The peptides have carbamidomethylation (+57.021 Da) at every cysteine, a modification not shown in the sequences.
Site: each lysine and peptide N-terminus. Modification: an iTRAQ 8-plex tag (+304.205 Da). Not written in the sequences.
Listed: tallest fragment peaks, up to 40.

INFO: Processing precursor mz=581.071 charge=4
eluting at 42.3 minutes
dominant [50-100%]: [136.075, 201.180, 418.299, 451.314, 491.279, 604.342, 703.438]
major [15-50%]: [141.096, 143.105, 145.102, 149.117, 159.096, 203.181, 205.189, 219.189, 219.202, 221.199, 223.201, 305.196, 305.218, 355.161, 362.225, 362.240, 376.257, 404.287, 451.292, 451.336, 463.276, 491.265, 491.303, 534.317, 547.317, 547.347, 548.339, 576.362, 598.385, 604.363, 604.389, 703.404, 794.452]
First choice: GEIVIGGQNISMGYFK, 90%
Mods: only the fixed ones | Monoisotopic mass: 2320.2711 Da | Explained intensity: 33% | Bond coverage: 6 of 15 | Organism: Felis catus | Observed mass: 2320.255 Da | Order not shown by the fragments: I5-Y14
Assigned peaks:
- 451.314: y1
- 598.385: y2
- 362.240: b1
- 491.279: b2
- 604.363: b3
- 703.438: b4
- 463.276: a2
- 576.362: a3
- 136.075: Y immonium

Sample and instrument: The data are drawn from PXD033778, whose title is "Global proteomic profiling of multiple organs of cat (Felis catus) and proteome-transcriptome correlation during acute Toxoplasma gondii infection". The sample was obtained from Felis catus. Recorded for this sample: time: 7 days post-infection. Proteins were digested with trypsin. The instrument used was TripleTOF 5600.